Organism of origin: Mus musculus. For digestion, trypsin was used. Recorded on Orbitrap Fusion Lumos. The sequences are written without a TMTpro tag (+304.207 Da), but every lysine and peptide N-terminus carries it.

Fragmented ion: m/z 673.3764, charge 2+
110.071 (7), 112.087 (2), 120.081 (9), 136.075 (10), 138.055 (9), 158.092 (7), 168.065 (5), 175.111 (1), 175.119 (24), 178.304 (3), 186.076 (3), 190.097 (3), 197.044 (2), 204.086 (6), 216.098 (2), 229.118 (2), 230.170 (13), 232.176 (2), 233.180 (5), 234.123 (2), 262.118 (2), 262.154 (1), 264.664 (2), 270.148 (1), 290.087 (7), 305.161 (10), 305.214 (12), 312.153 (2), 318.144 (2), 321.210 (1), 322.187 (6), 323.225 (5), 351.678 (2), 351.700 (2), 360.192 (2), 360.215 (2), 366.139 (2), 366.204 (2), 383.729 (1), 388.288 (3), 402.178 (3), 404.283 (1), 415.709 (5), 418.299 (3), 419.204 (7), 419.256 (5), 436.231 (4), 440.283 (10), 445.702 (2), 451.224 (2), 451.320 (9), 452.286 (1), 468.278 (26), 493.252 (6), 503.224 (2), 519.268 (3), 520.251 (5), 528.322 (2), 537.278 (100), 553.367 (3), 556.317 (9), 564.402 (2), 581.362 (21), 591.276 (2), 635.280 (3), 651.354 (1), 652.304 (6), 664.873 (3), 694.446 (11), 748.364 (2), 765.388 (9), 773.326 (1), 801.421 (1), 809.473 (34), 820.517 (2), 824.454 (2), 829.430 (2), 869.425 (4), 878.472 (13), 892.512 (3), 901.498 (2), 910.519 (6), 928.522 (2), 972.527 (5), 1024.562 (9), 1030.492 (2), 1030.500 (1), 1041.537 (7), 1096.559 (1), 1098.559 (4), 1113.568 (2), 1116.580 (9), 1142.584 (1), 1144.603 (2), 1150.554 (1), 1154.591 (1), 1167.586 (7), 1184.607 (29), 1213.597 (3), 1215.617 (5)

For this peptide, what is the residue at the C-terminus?
Arginine, R.

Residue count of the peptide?
The peptide has 8 residues.

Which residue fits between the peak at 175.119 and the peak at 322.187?
Peak-to-peak difference 147.068; matches phenylalanine (F), residue mass 147.068.

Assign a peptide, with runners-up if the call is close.
YILDTNFR
Certainty: almost certain, 99%

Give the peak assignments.
imm. R-NH3 112.087
imm. F 120.081
imm. Y 136.075
y1-NH3 158.092
y1 175.119
int. TN 216.098
int. LD 229.118
int. NF-CO 234.123
int. NF 262.118
y2-NH3 305.161
cleaved tag 305.214
y5-NH3++ 318.144
y2 322.187
y3-NH3 419.204
y3 436.231
a1 440.283
b1 468.278
y4-H2O 519.268
y4-NH3 520.251
y4 537.278
a2 553.367
b2 581.362
y5-NH3 635.280
y5 652.304
b3 694.446
y6-NH3 748.364
y6 765.388
b4 809.473
y7 878.472
b5-H2O 892.512
b5 910.519
b6 1024.562

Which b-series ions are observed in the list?
b1, b2, b3, b4, b5 and b6.

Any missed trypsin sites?
No site was missed.